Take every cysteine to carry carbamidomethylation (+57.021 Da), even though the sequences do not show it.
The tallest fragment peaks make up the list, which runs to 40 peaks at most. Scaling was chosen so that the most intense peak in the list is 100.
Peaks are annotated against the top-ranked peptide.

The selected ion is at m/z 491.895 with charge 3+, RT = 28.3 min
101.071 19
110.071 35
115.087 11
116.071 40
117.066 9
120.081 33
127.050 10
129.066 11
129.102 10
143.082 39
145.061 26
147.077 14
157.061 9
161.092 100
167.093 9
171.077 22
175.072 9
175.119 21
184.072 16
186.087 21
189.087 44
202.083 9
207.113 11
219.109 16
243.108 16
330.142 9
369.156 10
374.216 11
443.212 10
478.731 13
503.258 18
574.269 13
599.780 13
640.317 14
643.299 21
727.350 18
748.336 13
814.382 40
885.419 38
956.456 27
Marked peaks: 175.119: y1+ | 374.216: y3+ | 503.258: y4+ | 640.317: y5+ | 727.350: y6+ | 814.382: y7+ | 885.419: y8+ | 443.212: y8++ | 956.456: y9+ | 478.731: y9++ | 599.780: y12++ | 643.299: y13++ | 189.087: b2+ | 171.077: b2-H2O+ | 161.092: a2+ | 115.087: AA-CO internal | 117.066: SG-CO internal | 127.050: SG-H2O internal | 143.082: AA internal | 145.061: SG internal | 147.077: SS-CO internal | 157.061: SS-H2O internal | 175.072: SS internal | 184.072: SGG-H2O internal | 186.087: GQ internal | 202.083: SGG internal | 243.108: GGQ internal | 330.142: SGGQ internal | 101.071: immonium Q | 110.071: immonium H
Call: TSSGGQAASSHEQAR (0.99)
Modifications: none; Elemental formula: C56H92N22O25; Calculated mass: 1472.6604 Da; Source protein: Filaggrin (FLG, P20930); Neutral mass: 1472.663 Da

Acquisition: The biological material was derived from Homo sapiens. Conditions of this sample: material: skin stratum corneum (tape strip); clinical group: normal skin. Digested with trypsin. These are HCD spectra acquired on Q Exactive.